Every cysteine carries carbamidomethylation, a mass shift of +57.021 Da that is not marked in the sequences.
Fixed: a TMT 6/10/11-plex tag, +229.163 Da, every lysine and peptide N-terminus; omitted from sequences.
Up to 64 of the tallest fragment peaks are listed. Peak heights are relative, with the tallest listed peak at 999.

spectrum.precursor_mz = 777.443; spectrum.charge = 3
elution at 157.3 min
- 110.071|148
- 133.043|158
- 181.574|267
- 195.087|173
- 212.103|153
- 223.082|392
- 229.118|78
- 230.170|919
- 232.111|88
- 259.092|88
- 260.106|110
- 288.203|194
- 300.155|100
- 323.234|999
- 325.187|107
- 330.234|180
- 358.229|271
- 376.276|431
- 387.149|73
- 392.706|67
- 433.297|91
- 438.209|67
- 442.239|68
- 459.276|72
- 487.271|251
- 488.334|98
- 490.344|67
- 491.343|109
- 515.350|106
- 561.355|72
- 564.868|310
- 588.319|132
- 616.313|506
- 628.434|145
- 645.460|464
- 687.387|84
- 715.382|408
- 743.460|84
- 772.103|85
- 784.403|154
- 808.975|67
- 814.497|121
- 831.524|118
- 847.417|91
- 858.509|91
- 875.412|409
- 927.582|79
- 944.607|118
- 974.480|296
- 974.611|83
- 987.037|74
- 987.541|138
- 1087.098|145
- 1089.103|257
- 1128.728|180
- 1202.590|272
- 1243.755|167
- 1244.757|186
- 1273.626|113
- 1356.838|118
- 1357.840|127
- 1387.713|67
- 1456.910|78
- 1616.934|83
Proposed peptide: QEEVCVIDALLADIRK [99%]
Formula: C96[13C]8H178N24[15N]2O31S
Monoisotopic mass: 2329.3081 Da
Share of listed intensity explained: 71%
Bonds covered: 13 of 15
Organism: Mus musculus
Measured neutral mass: 2329.307 Da
Assignments: imm(C(cam)) 133.043, internal EV 229.118, cleaved tag 230.170, internal VC-CO 232.111, internal EE 259.092, internal VC 260.106, internal IDA 300.155, y3^2 323.234, a1 330.234, b1 358.229, y1 376.276, a2 459.276, b2 487.271, y2-NH3 515.350, y8^2 564.868, a3 588.319, b3 616.313, y3-NH3 628.434, y3 645.460, a4 687.387, b4 715.382, y4-NH3 743.460, y5-NH3 814.497, y5 831.524, a5 847.417, b5 875.412, y6-NH3 927.582, y6 944.607, b6 974.480, y8 1128.728, b8 1202.590, y9 1243.755, y9 isotope 1244.757, b9 1273.626, y10 1356.838, y10 isotope 1357.840

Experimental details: In terms of species, the sample is from Mus musculus. Conditions of this sample: strain: C57BL/6J background; material: hippocampus; time: postnatal day 20; extract: total proteome (phospho-enrichment flow-through), high-pH reversed-phase fraction; tmt mix: 5 control and 5 Ndr1/2 double knockout hippocampi; fraction: high-pH fraction 4. Digestion protease: trypsin. Precursors were fragmented using HCD; instrument: Orbitrap Eclipse.